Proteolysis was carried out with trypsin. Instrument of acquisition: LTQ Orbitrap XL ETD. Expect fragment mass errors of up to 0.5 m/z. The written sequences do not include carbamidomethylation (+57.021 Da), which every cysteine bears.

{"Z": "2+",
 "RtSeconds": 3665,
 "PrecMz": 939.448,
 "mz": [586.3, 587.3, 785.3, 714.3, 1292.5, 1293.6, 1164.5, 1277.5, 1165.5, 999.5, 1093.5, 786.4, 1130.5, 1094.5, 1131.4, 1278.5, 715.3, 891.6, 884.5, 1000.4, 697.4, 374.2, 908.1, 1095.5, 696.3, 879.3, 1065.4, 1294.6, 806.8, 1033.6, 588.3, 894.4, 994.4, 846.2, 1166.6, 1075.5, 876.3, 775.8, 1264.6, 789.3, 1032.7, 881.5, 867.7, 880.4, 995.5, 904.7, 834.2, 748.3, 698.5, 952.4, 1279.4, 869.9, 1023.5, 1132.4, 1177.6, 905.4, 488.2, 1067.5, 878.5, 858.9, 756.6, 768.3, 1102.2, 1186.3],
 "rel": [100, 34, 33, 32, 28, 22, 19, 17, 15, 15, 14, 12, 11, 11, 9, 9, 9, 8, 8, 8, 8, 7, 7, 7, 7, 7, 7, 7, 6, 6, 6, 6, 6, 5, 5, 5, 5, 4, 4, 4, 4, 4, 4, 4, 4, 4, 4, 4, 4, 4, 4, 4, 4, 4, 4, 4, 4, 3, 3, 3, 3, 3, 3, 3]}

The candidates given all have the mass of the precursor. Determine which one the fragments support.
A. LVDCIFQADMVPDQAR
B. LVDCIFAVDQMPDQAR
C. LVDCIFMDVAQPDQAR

Answer: C (LVDCIFMDVAQPDQAR).

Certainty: confident
Fragment matches:
- y(3), 374.2
- b(4), 488.2
- y(5), 586.3
- y(5) M+1, 587.3
- y(6)-H2O, 696.3
- y(6)-NH3, 697.4
- y(6)-NH3 M+1, 698.5
- y(6), 714.3
- y(6) M+1, 715.3
- b(6), 748.3
- y(7)-NH3, 768.3
- y(7), 785.3
- y(7) M+1, 786.4
- b(7), 879.3
- b(7) M+1, 880.4
- y(8), 884.5
- b(8), 994.4
- b(8) M+1, 995.5
- y(9), 999.5
- y(9) M+1, 1000.4
- b(9)-H2O, 1075.5
- b(9), 1093.5
- b(9) M+1, 1094.5
- y(10), 1130.5
- y(10) M+1, 1131.4
- b(10), 1164.5
- b(10) M+1, 1165.5
- y(11), 1277.5
- y(11) M+1, 1278.5
- b(11), 1292.5
- b(11) M+1, 1293.6